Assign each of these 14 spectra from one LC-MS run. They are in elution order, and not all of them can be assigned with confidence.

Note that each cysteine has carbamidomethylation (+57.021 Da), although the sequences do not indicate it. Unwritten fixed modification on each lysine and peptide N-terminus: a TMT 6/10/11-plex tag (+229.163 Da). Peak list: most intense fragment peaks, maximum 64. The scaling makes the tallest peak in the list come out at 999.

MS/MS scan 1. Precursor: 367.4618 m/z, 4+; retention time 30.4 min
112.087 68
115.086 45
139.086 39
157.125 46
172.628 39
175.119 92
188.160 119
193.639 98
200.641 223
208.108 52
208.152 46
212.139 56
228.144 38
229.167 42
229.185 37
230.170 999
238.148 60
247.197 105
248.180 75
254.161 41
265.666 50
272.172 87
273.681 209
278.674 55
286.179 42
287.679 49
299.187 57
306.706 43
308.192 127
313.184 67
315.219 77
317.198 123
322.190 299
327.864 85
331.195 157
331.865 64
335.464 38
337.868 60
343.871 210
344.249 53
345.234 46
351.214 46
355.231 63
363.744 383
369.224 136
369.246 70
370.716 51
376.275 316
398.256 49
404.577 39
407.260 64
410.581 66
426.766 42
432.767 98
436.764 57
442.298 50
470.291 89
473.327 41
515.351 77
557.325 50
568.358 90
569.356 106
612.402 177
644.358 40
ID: RTSS(ph)PPRK
Match probability: 0.80
Lower-ranked matches: RTS(ph)SPPRK (prob. 0.20)
Too few site-determining ions to place the modification firmly.
From protein: Serine/arginine repetitive matrix protein 1 (SRRM1, Q8IYB3)
Position in protein: 377-384
Species: Homo sapiens
Assigned peaks, taking the likeliest candidate:
- 376.275: y1
- 315.219: y3^2
- 363.744: y4^2
- 193.639: b1^2
- 287.679: b3^2
- 515.351: y2-NH3
- 612.402: y3-NH3
- 306.706: y3-NH3^2
- 355.231: y4-NH3^2
- 398.256: y5-H3PO4^2
- 470.291: b2-NH3
- 557.325: b3-NH3
- 278.674: b3-H2O^2
- 322.190: b4-H3PO4^2
- 370.716: b5-H3PO4^2
- 351.214: internal PPR
- 112.087: immonium R-NH3
- 230.170: whole tag

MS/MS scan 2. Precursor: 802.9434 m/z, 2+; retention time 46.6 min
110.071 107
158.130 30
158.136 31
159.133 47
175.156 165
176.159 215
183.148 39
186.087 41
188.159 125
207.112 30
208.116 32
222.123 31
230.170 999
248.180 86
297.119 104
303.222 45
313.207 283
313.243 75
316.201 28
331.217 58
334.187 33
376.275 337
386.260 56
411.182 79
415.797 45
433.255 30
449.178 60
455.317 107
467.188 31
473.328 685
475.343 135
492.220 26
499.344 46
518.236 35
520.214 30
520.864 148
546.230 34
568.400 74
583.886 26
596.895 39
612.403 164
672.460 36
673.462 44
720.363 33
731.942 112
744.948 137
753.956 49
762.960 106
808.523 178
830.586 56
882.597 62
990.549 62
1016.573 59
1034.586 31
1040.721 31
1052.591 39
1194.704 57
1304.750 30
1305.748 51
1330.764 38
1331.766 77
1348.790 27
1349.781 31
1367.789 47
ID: T(ph)PTSTPVHVK
Match probability: 0.98
Lower-ranked matches: none
Chemical formula: C63[13C]8H120N15[15N]2O22P
Monoisotopic mass: 1603.8741 Da
Explained intensity: 34%
From protein: YEATS domain-containing protein 2 (YEATS2, Q9ULM3)
Position in protein: 478-487
Species: Homo sapiens
Assigned peaks:
- 376.275: y1
- 475.343: y2
- 612.403: y3
- 808.523: y5
- 1194.704: y9
- 411.182: b1
- 753.956: parent-H3PO4^2
- 110.071: immonium H
- 230.170: whole tag

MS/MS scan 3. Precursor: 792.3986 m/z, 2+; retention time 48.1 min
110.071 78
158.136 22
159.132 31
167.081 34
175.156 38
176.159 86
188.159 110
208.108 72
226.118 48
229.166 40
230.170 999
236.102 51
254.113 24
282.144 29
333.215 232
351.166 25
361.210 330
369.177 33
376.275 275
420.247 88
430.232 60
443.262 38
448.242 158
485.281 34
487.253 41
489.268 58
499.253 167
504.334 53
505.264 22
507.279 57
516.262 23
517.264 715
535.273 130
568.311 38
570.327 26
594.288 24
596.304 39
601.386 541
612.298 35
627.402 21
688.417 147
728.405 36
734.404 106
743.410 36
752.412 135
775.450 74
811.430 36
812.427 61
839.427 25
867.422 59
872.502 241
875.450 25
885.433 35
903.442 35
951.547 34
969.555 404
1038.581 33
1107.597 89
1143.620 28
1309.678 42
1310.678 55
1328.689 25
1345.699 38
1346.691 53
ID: MSS(ph)PPSSPQK
Match probability: 0.99
Lower-ranked matches: none
Chemical formula: C59[13C]8H113N14[15N]2O23PS
Monoisotopic mass: 1582.7832 Da
Explained intensity: 69%
From protein: Fibronectin type-III domain-containing protein 3A (FNDC3A, Q9Y2H6)
Position in protein: 201-210
Species: Homo sapiens
Assigned peaks:
- 376.275: y1
- 504.334: y2
- 601.386: y3
- 688.417: y4
- 775.450: y5
- 872.502: y6
- 969.555: y7
- 485.281: y7^2
- 612.298: y9^2
- 361.210: b1
- 448.242: b2
- 951.547: y7-H2O
- 1038.581: y8-H3PO4
- 430.232: b2-H2O
- 517.264: b3-H3PO4
- 885.433: b7-H3PO4
- 333.215: a1
- 420.247: a2
- 743.410: parent-H3PO4^2
- 226.118: internal PQ
- 282.144: internal PPS
- 369.177: internal PPSS
- 594.288: internal PPSSPQ
- 230.170: whole tag

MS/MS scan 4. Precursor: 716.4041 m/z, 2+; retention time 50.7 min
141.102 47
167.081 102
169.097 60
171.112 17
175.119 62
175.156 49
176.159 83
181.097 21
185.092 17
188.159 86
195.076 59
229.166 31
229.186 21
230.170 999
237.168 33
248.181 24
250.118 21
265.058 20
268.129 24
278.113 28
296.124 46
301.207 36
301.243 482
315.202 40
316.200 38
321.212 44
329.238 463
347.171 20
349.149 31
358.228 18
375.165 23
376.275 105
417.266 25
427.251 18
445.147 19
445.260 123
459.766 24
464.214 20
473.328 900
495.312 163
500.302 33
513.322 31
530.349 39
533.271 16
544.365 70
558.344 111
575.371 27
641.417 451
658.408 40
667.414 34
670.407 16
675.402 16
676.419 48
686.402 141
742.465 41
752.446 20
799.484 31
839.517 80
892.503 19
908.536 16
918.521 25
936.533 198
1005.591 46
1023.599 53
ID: VPS(ph)PTPAPK
Match probability: 0.99
Lower-ranked matches: none
Chemical formula: C57[13C]8H109N12[15N]2O19P
Monoisotopic mass: 1430.7940 Da
Explained intensity: 66%
From protein: Serine/arginine repetitive matrix protein 2 (SRRM2, Q9UQ35)
Position in protein: 2579-2587
Species: Homo sapiens
Assigned peaks:
- 376.275: y1
- 473.328: y2
- 544.365: y3
- 641.417: y4
- 321.212: y4^2
- 742.465: y5
- 839.517: y6
- 329.238: b1
- 908.536: y7-H3PO4
- 1005.591: y8-H3PO4
- 495.312: b3-H3PO4
- 301.243: a1
- 667.414: parent-H3PO4^2
- 141.102: internal PA-CO
- 169.097: internal PA
- 265.058: internal PS(ph)
- 230.170: whole tag

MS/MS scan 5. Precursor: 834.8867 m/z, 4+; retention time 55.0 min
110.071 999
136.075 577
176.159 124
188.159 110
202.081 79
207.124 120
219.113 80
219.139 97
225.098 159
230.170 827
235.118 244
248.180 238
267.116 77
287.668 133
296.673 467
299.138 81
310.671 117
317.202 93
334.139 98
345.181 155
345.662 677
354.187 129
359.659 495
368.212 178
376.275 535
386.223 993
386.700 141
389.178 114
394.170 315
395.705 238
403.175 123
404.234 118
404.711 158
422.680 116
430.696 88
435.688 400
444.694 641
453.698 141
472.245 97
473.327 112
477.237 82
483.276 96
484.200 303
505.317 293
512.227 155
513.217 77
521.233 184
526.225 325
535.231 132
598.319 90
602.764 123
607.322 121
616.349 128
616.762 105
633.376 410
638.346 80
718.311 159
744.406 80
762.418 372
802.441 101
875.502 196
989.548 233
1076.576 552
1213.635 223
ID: SS(ph)PHSTYYMGQSSSGGSIHSNLEQEK
Match probability: 0.95
Lower-ranked matches: none
Chemical formula: C132[13C]8H217N36[15N]2O52PS
Monoisotopic mass: 3335.5171 Da
Explained intensity: 69%
From protein: Kinase D-interacting substrate of 220 kDa (KIDINS220, Q9ULH0)
Position in protein: 1410-1435
Species: Homo sapiens
Assigned peaks:
- 376.275: y1
- 505.317: y2
- 633.376: y3
- 762.418: y4
- 875.502: y5
- 989.548: y6
- 1076.576: y7
- 1213.635: y8
- 607.322: y8^2
- 317.202: b1
- 484.200: b2
- 718.311: b4
- 359.659: b4^2
- 403.175: b5^2
- 453.698: b6^2
- 535.231: b7^2
- 616.762: b8^2
- 616.349: y3-NH3
- 744.406: y4-H2O
- 598.319: y8-H2O^2
- 386.223: b2-H3PO4
- 483.276: b3-H3PO4
- 310.671: b4-H3PO4^2
- 354.187: b5-H3PO4^2
- 394.170: b5-H2O^2
- 404.711: b6-H3PO4^2
- 444.694: b6-H2O^2
- 526.225: b7-H2O^2
- 202.081: internal SN
- 207.124: internal PH-CO
- 225.098: internal HS
- 235.118: internal PH
- 110.071: immonium H
- 136.075: immonium Y
- 230.170: whole tag

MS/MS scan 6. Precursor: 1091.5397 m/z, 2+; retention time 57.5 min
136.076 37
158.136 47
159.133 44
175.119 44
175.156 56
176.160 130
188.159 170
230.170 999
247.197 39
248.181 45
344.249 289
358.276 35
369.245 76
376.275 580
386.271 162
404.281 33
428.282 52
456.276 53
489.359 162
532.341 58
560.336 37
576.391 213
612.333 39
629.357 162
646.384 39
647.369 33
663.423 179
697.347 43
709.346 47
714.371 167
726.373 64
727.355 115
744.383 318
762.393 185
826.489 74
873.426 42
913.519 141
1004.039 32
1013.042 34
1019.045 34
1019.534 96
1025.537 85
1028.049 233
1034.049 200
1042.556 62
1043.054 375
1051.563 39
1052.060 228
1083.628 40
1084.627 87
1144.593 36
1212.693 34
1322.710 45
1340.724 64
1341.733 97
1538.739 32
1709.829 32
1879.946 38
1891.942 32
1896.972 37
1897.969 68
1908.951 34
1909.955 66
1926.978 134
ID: RSSS(ph)DEQGLSYSSLK
Match probability: 0.95
Lower-ranked matches: none
Chemical formula: C83[13C]8H151N22[15N]2O35P
Monoisotopic mass: 2181.0720 Da
Explained intensity: 49%
From protein: Interleukin-1 receptor accessory protein (IL1RAP, Q9NPH3)
Position in protein: 554-568
Species: Homo sapiens
Assigned peaks:
- 376.275: y1
- 489.359: y2
- 576.391: y3
- 663.423: y4
- 826.489: y5
- 913.519: y6
- 1083.628: y8
- 1340.724: y10
- 386.271: b1
- 560.336: b3
- 1322.710: y10-H2O
- 456.276: b2-NH3
- 629.357: b4-H3PO4
- 744.383: b5-H3PO4
- 873.426: b6-H3PO4
- 358.276: a1
- 532.341: a3
- 1042.556: parent-H3PO4^2
- 136.076: immonium Y
- 230.170: whole tag
- 1341.733: y10 M+1

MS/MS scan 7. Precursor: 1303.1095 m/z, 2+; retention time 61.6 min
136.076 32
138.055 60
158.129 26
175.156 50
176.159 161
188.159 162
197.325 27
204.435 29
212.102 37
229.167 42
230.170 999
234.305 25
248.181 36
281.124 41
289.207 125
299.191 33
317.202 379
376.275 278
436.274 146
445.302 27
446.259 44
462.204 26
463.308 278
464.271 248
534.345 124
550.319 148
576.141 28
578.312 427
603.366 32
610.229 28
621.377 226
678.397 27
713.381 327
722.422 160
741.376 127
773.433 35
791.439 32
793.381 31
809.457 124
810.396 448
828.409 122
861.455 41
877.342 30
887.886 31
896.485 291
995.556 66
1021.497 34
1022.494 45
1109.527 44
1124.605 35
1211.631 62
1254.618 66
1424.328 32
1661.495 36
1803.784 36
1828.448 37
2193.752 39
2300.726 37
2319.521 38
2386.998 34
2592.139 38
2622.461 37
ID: SFNYSPNSS(ph)TSEVSSTSASK
Match probability: 0.35
Lower-ranked matches: SFNYSPNS(ph)STSEVSSTSASK (prob. 0.35); SFNYSPNSST(ph)SEVSSTSASK (prob. 0.25); SFNYS(ph)PNSSTSEVSSTSASK (prob. 0.05)
Too few site-determining ions to place the modification firmly.
From protein: Regulation of nuclear pre-mRNA domain-containing protein 2 (RPRD2, Q5VT52)
Position in protein: 589-608
Species: Homo sapiens
Assigned peaks, taking the likeliest candidate:
- 376.275: y1
- 463.308: y2
- 534.345: y3
- 621.377: y4
- 722.422: y5
- 809.457: y6
- 896.485: y7
- 995.556: y8
- 1124.605: y9
- 1211.631: y10
- 317.202: b1
- 464.271: b2
- 578.312: b3
- 741.376: b4
- 828.409: b5
- 603.366: y4-H2O
- 791.439: y6-H2O
- 446.259: b2-H2O
- 810.396: b5-H2O
- 1021.497: b7-H2O
- 289.207: a1
- 436.274: a2
- 550.319: a3
- 713.381: a4
- 212.102: internal PN
- 136.076: immonium Y
- 230.170: whole tag

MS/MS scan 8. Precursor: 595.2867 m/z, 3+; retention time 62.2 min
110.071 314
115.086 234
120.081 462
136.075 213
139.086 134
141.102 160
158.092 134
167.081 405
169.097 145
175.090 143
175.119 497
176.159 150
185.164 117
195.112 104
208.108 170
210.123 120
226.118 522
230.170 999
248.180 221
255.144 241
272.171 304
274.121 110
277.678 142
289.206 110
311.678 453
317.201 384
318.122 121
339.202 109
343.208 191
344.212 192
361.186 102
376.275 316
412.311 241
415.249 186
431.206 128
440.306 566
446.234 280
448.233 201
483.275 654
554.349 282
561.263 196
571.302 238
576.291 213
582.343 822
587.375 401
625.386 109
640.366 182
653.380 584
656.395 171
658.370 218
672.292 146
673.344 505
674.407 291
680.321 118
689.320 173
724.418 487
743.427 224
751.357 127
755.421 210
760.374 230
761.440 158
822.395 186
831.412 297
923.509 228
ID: SPS(ph)VAAMASPQLCR
Match probability: 0.98
Lower-ranked matches: none
Chemical formula: C68[13C]4H124N20[15N]O25PS2
Monoisotopic mass: 1782.8361 Da
Explained intensity: 41%
From protein: Isoform 2 of 3-mercaptopyruvate sulfurtransferase (MPST, P25325-2)
Position in protein: 15-28
Species: Homo sapiens
Assigned peaks:
- 175.119: y1
- 448.233: y3
- 576.291: y4
- 673.344: y5
- 760.374: y6
- 831.412: y7
- 317.201: b1
- 680.321: b4
- 751.357: b5
- 822.395: b6
- 158.092: y1-NH3
- 318.122: y2-NH3
- 431.206: y3-NH3
- 483.275: b3-H3PO4
- 582.343: b4-H3PO4
- 653.380: b5-H3PO4
- 724.418: b6-H3PO4
- 289.206: a1
- 274.121: internal AAM
- 339.202: internal PQL
- 230.170: whole tag

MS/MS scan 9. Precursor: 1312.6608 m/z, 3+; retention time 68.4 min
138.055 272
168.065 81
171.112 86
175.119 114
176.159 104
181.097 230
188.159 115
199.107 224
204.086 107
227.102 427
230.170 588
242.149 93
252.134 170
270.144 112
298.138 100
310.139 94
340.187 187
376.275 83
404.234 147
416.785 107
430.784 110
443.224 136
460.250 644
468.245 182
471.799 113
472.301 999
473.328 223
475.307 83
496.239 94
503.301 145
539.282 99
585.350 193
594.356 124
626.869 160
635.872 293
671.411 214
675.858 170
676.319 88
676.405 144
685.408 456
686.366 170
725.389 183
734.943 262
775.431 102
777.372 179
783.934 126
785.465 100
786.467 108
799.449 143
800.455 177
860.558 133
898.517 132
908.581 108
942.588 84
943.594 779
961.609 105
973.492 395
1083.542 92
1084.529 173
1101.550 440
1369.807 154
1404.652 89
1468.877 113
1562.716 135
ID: SSVKT(ph)PETVVPTAPELQASASTDQPVTSEPTSR
Match probability: 0.80
Lower-ranked matches: SSVKTPET(ph)VVPTAPELQASASTDQPVTSEPTSR (prob. 0.10)
Too few site-determining ions to place the modification firmly.
From protein: Mediator of DNA damage checkpoint protein 1 (MDC1, Q14676)
Position in protein: 1481-1513
Species: Homo sapiens
Assigned peaks, taking the likeliest candidate:
- 175.119: y1
- 460.250: y4
- 676.319: y6
- 777.372: y7
- 973.492: y9
- 1101.550: y10
- 1404.652: y13
- 1562.716: y15
- 404.234: b2
- 503.301: b3
- 860.558: b4
- 430.784: b4^2
- 783.934: b10^2
- 443.224: y4-NH3
- 1083.542: y10-H2O
- 1084.529: y10-NH3
- 943.594: b5-H3PO4
- 472.301: b5-H3PO4^2
- 585.350: b7-H3PO4^2
- 635.872: b8-H3PO4^2
- 675.858: b8-H2O^2
- 1369.807: b9-H3PO4
- 685.408: b9-H3PO4^2
- 725.389: b9-H2O^2
- 1468.877: b10-H3PO4
- 734.943: b10-H3PO4^2
- 475.307: a3
- 171.112: internal PT-CO
- 181.097: internal PT-H2O
- 199.107: internal PT
- 227.102: internal PE
- 242.149: internal LQ
- 252.134: internal PTA-H2O
- 270.144: internal PTA
- 298.138: internal APE
- 340.187: internal PEL
- 468.245: internal PELQ
- 496.239: internal PTAPE
- 539.282: internal KT(ph)
- 230.170: whole tag

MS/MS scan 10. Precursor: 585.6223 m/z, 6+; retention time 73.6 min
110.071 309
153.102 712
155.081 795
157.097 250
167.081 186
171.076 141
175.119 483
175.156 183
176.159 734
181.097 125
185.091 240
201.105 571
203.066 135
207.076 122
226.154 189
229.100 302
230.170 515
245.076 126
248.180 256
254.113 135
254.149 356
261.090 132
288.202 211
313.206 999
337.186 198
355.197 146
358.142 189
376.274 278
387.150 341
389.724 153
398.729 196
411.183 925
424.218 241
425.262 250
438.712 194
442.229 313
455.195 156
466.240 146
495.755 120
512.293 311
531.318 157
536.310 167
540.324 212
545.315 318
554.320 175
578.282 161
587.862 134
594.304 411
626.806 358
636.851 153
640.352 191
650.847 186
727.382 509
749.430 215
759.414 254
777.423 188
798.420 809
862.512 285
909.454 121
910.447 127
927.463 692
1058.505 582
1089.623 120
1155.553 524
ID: T(ph)PPRDLPTIPGVTSPSSDEPPMEASQSHLR
Match probability: 0.99
Lower-ranked matches: none
Chemical formula: C144[13C]4H240N40[15N]O53PS
Monoisotopic mass: 3507.6908 Da
Explained intensity: 66%
From protein: Eukaryotic translation initiation factor 4E-binding protein 1 (EIF4EBP1, Q13541)
Position in protein: 70-99
Species: Homo sapiens
Assigned peaks:
- 175.119: y1
- 288.202: y2
- 425.262: y3
- 512.293: y4
- 640.352: y5
- 727.382: y6
- 798.420: y7
- 927.463: y8
- 1058.505: y9
- 1155.553: y10
- 578.282: y10^2
- 626.806: y11^2
- 411.183: b1
- 438.712: b5^2
- 594.304: b8^2
- 650.847: b9^2
- 777.423: b12^2
- 909.454: y8-H2O
- 389.724: b5-H3PO4^2
- 1089.623: b8-H3PO4
- 545.315: b8-H3PO4^2
- 155.081: internal PG
- 157.097: internal GV
- 167.081: internal SP-H2O
- 185.091: internal SP
- 201.105: internal PM-CO
- 203.066: internal SD
- 229.100: internal PM
- 245.076: internal DE
- 254.149: internal PGV
- 261.090: internal ME
- 355.197: internal PGVT
- 358.142: internal PME
- 387.150: internal PSSD
- 442.229: internal PGVTS
- 455.195: internal EPPM
- 466.240: internal PPRD
- 110.071: immonium H
- 230.170: whole tag

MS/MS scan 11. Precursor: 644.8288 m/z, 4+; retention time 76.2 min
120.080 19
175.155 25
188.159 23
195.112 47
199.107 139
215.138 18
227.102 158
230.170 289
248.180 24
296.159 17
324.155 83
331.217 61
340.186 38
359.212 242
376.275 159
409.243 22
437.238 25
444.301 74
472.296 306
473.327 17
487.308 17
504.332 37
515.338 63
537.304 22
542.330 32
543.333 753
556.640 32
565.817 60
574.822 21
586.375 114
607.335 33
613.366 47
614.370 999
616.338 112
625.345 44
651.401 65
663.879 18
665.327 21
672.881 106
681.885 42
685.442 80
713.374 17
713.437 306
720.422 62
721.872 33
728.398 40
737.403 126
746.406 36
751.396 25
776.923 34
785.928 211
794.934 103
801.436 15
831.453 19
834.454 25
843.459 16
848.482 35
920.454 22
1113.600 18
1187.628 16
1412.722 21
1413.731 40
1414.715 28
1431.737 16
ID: ELAAVPPELT(ph)GSRQS(ph)FQK
Match probability: 0.80
Lower-ranked matches: ELAAVPPELT(ph)GS(ph)RQSFQK (prob. 0.10); ELAAVPPELTGS(ph)RQS(ph)FQK (prob. 0.05)
Too few site-determining ions to place the modification firmly.
Assigned peaks, taking the likeliest candidate:
- 376.275: y1
- 504.332: y2
- 651.401: y3
- 359.212: b1
- 472.296: b2
- 543.333: b3
- 614.370: b4
- 713.437: b5
- 487.308: y2-NH3
- 720.422: y4-H3PO4
- 848.482: y5-H3PO4
- 574.822: y8-H3PO4^2
- 665.327: y9-H3PO4^2
- 721.872: y10-H3PO4^2
- 331.217: a1
- 444.301: a2
- 515.338: a3
- 586.375: a4
- 685.442: a5
- 195.112: internal PP
- 199.107: internal PE-CO
- 227.102: internal PE
- 324.155: internal PPE
- 340.186: internal PEL
- 437.238: internal PPEL
- 120.080: immonium F
- 230.170: whole tag

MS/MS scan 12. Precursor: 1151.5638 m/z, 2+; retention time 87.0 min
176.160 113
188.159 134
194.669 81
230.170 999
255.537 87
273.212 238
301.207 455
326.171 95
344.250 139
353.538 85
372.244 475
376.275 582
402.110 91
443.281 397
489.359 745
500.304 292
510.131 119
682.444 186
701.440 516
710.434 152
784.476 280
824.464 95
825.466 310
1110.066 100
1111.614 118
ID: AAAGPLDMS(ph)LPST(ph)PDIK
Match probability: 0.50
Lower-ranked matches: AAAGPLDMSLPS(ph)T(ph)PDIK (prob. 0.45)
Too few site-determining ions to place the modification firmly.
From protein: Cyclic AMP-dependent transcription factor ATF-7 (ATF7, P17544)
Position in protein: 89-105
Species: Homo sapiens
Assigned peaks, taking the likeliest candidate:
- 376.275: y1
- 489.359: y2
- 701.440: y4
- 301.207: b1
- 372.244: b2
- 443.281: b3
- 500.304: b4
- 710.434: b6
- 825.466: b7
- 784.476: y5-H3PO4
- 273.212: a1
- 344.250: a2
- 682.444: a6
- 326.171: internal PLD
- 230.170: whole tag

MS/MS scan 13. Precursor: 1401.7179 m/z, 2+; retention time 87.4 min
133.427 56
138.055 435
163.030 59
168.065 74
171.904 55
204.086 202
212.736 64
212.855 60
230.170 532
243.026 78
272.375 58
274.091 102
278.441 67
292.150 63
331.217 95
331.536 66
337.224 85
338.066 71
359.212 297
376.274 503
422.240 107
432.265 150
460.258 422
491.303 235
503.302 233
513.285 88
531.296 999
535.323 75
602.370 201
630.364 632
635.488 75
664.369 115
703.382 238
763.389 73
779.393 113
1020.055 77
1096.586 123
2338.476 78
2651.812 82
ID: ETAVPGPLGIEDISPNLS(ph)PDDK
Match probability: 0.90
Lower-ranked matches: none
Chemical formula: C114[13C]8H199N26[15N]2O44P
Monoisotopic mass: 2801.4142 Da
Explained intensity: 69%
From protein: TP53-binding protein 1 (TP53BP1, Q12888)
Position in protein: 1413-1434
Species: Homo sapiens
Assigned peaks:
- 376.274: y1
- 491.303: y2
- 703.382: y4
- 359.212: b1
- 460.258: b2
- 531.296: b3
- 630.364: b4
- 1096.586: y8-H3PO4
- 513.285: b3-H2O
- 331.217: a1
- 432.265: a2
- 503.302: a3
- 602.370: a4
- 422.240: internal PGPLG
- 535.323: internal PGPLGI
- 230.170: whole tag

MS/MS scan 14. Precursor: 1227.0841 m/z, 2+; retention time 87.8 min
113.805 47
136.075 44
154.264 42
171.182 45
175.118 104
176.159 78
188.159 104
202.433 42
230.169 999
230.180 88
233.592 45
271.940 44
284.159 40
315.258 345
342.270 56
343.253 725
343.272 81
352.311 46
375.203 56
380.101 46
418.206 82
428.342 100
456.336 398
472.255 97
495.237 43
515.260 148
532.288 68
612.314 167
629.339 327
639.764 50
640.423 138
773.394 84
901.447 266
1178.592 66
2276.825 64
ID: LLPSVWS(ph)ESEDGAGSPPPYR
Match probability: 0.50
Lower-ranked matches: LLPSVWSES(ph)EDGAGSPPPYR (prob. 0.35)
Too few site-determining ions to place the modification firmly.
From protein: Methyl-CpG-binding domain protein 1 (MBD1, Q9UIS9)
Position in protein: 385-404
Species: Homo sapiens
Assigned peaks, taking the likeliest candidate:
- 175.118: y1
- 532.288: y4
- 629.339: y5
- 773.394: y7
- 901.447: y9
- 343.253: b1
- 456.336: b2
- 640.423: b4
- 418.206: y3-NH3
- 515.260: y4-NH3
- 612.314: y5-NH3
- 315.258: a1
- 428.342: a2
- 284.159: internal PSV
- 136.075: immonium Y
- 230.169: whole tag

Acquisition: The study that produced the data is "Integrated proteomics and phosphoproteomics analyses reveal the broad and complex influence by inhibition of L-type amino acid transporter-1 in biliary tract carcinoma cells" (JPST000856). In terms of species, the sample is from Homo sapiens. Conditions of this sample: strain: KKU-100; material: biliary tract cancer cells; extract: IMAC phosphopeptide enrichment. Protease used: trypsin. The mass spectrometer was Q Exactive.